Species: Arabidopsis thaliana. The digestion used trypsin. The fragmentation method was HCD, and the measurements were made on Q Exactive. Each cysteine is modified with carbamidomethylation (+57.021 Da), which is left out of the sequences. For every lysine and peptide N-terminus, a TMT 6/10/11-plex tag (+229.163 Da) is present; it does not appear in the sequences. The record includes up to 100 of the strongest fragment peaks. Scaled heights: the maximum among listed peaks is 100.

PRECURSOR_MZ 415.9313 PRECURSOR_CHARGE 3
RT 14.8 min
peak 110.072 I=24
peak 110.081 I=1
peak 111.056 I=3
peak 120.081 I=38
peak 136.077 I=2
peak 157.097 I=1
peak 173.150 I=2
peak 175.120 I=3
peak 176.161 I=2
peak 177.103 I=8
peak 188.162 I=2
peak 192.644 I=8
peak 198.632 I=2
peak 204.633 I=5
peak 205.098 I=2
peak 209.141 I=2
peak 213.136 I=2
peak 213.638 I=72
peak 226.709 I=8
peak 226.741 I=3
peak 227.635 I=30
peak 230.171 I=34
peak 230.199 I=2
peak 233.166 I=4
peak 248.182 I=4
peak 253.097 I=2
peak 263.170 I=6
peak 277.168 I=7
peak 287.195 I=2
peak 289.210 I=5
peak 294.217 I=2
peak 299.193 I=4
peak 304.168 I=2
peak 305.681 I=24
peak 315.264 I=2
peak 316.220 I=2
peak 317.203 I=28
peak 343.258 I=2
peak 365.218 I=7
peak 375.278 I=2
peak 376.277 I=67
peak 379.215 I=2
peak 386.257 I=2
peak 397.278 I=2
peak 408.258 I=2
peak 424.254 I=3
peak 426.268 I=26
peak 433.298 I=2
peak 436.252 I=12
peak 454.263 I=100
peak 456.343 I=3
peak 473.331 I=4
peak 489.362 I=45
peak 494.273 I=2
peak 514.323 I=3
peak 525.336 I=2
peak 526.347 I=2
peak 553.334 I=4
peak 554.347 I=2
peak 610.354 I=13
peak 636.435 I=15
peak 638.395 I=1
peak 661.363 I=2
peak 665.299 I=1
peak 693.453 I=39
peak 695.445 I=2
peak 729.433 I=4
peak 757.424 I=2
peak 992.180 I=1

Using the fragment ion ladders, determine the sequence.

For precursor m/z 415.9313 and charge 3+: neutral mass 1244.772 Da.

Start at 19.018 (water plus a proton) and follow the y series from the C-terminus:
y1 376.277: +357.259 = K(+229.16)
y2 489.362: +113.085 = L/I
y3 636.435: +147.073 = F
y4 693.453: +57.018 = G
Last y ion to MH+: 552.33 = a gap, not read here

b series (read from the N-terminus; start 1.007, a proton):
b1 317.203: +316.196 = S with the terminal +229.16
b2 454.263: +137.060 = H
b3 553.334: +99.071 = V
b4 610.354: +57.020 = G
b5 757.424: +147.070 = F
The whole peptide (MH+ - H2O) lies 470.34 above the last b ion, matching a gap (could be K(+229.16) + L/I, in either order)

We match the spectrum to SHVGFLK, calculated mass 1244.765 Da. Note that the steps do not separate L from I.

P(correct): 0.99
Peak assignments: 454.263: b2 | 376.277: y1 | 489.362: y2 | 693.453: y4 | 120.081: imm F | 230.171: tag ion | 227.635: b2++ | 317.203: b1 | 426.268: a2 | 110.072: imm H | 305.681: b4++ | 636.435: y3 | 610.354: b4 | 436.252: b2-H2O | 177.103: int GF-CO | 277.168: b3++ | 289.210: a1 | 729.433: a5 | 553.334: b3 | 525.336: a3 | 757.424: b5 | 304.168: int VGF | 205.098: int GF | 526.347: a3 isotope | 379.215: b5++ | 157.097: int VG